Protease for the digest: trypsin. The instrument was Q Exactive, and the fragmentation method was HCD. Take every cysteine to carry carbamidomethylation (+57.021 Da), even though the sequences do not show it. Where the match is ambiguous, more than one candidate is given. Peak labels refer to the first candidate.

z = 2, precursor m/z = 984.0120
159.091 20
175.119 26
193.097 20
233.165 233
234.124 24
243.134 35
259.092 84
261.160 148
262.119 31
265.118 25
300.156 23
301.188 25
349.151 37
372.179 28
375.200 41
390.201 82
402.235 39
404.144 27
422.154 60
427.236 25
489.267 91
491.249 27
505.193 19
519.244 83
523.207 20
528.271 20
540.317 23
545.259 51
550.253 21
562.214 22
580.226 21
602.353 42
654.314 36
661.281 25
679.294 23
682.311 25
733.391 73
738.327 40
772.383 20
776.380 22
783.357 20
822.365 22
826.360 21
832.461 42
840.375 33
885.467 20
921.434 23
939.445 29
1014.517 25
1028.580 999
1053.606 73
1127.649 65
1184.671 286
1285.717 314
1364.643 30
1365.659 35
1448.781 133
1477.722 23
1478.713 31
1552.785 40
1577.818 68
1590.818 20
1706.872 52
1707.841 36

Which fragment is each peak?
y3 +GPK 301.188, y4 +T 402.235, y5 +S 489.267, y6 +L 602.353, y7 +M 733.391, y8 +V 832.461, y10 +PV 1028.580, y11 +V 1127.649, y12 +G 1184.671, y13 +T 1285.717, y14 +Y 1448.781, y15 +E 1577.818, y16 +E 1706.872, b2 +FI 261.160, b3 +E 390.201, b4 +E 519.244, b5 +Y 682.311, b6 +T 783.357, b7 +G 840.375, b8 +V 939.445, b7-H2O 822.365, b8-H2O 921.434, a2 233.165, a4 491.249, a5 654.314, internal IE 243.134, internal EE 259.092, internal YT 265.118, internal IEE 372.179, internal EEY-H2O 404.144, internal EEY 422.154, internal PVVM 427.236, internal EEYT 523.207, internal PVVML 540.317

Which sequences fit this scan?
FIEEYTGVPVVMLSTGPK
Conf.: secure

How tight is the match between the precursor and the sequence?
Compared with the calculated m/z (984.0134), the error amounts to -1.4 ppm.

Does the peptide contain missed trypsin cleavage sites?
The peptide contains none.